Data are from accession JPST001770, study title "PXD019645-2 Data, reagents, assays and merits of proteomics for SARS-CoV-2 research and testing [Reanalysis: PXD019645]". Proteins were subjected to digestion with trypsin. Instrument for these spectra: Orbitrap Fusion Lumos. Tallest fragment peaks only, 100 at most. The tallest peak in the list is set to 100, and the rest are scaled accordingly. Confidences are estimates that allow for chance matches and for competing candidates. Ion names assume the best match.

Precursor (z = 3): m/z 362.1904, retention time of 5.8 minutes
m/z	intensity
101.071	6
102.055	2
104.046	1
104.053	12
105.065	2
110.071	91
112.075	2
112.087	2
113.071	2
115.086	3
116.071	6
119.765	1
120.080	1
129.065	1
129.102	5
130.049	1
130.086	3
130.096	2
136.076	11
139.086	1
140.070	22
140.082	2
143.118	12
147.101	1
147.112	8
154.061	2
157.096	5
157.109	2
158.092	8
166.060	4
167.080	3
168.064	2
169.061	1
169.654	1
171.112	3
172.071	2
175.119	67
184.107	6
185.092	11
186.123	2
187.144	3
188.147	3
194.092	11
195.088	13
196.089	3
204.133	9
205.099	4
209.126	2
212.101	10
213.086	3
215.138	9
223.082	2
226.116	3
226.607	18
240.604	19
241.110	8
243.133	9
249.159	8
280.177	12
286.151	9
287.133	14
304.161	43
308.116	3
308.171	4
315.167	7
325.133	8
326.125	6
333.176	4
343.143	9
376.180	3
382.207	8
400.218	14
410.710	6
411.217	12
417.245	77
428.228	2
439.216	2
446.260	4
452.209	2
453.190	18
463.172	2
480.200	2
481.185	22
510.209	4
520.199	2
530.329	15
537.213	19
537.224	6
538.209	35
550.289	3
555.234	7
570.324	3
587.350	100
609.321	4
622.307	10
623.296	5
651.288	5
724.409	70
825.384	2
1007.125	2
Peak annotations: a(1) 101.071 | immonium E 102.055 | immonium M 104.053 | immonium H 110.071 | immonium R-NH3 112.087 | internal GI-CO 143.118 | y(1)-H2O 157.109 | y(1)-NH3 158.092 | internal GI 171.112 | y(1) 175.119 | internal HG 195.088 | internal HG+i 196.089 | y(3)^2 209.126 | b(2)-H2O 212.101 | b(2)-NH3 213.086 | internal LE-CO 215.138 | b(4)-H2O^2 240.604 | internal LE 243.133 | y(2)-H2O 286.151 | y(2)-NH3 287.133 | y(2) 304.161 | internal HGI 308.171 | internal MHG 326.125 | b(3)-H2O 343.143 | y(3)-NH3 400.218 | y(3) 417.245 | y(7)^2 428.228 | b(4)-H2O 480.200 | b(4)-NH3 481.185 | y(4) 530.329 | b(5)-H2O 537.224 | b(5)-NH3 538.209 | b(5) 555.234 | y(5)-NH3 570.324 | y(5) 587.350 | b(6)-NH3 651.288 | y(6) 724.409
ID: QTMHGILER - confident, 99%
Calculated monoisotopic mass: 1083.5495 Da | Precursor error: -0.1 ppm | Bonds covered: 7 of 8 | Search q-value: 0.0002 | Observed mass: 1083.549 Da | Stretches of unproven order: Q1-T2